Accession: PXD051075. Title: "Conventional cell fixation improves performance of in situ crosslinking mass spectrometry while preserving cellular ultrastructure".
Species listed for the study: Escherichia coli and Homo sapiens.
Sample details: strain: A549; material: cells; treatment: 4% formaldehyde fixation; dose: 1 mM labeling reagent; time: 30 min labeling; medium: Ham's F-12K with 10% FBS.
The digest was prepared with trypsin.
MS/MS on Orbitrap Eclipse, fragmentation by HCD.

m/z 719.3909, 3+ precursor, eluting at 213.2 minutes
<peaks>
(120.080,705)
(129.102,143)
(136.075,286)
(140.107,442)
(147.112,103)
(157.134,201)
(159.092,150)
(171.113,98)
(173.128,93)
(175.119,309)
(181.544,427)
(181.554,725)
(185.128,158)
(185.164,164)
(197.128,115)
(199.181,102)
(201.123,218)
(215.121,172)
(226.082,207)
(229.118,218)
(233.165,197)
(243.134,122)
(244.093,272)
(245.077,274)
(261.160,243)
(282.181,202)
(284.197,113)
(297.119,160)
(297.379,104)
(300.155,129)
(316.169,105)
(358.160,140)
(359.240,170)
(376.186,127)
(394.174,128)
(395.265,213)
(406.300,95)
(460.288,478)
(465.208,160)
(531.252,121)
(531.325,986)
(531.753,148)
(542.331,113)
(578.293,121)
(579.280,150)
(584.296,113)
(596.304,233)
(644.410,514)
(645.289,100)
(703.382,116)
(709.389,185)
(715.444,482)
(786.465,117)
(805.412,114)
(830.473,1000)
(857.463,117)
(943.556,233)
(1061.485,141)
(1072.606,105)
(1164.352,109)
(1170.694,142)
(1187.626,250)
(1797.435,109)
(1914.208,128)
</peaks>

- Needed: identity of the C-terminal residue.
  R = arginine.

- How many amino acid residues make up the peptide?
  19 residues long.

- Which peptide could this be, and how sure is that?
  ENAPAIIFIDEIDAIATK[Propionyl]R (very likely, 90%)

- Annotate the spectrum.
  120.080: imm. F | 157.134: internal-AI-CO | 175.119: y(1) | 185.128: internal-AI | 201.123: internal-ID-CO | 226.082: b(2)-H2O | 229.118: internal-ID | 233.165: internal-IF-CO | 243.134: internal-EI | 244.093: b(2) | 245.077: internal-DE | 261.160: internal-IF | 282.181: internal-PAI | 297.119: b(3)-H2O | 300.155: internal-IDA | 358.160: internal-IDE | 359.240: y(2) | 376.186: internal-FID | 394.174: b(4)-H2O | 395.265: internal-PAII | 460.288: y(3) | 465.208: b(5)-H2O | 531.325: y(4) | 542.331: internal-PAIIF | 578.293: b(6)-H2O | 579.280: b(6)-NH3 | 596.304: b(6) | 644.410: y(5) | 709.389: b(7) | 715.444: y(6) | 830.473: y(7) | 943.556: y(8) | 1072.606: y(9) | 1187.626: y(10)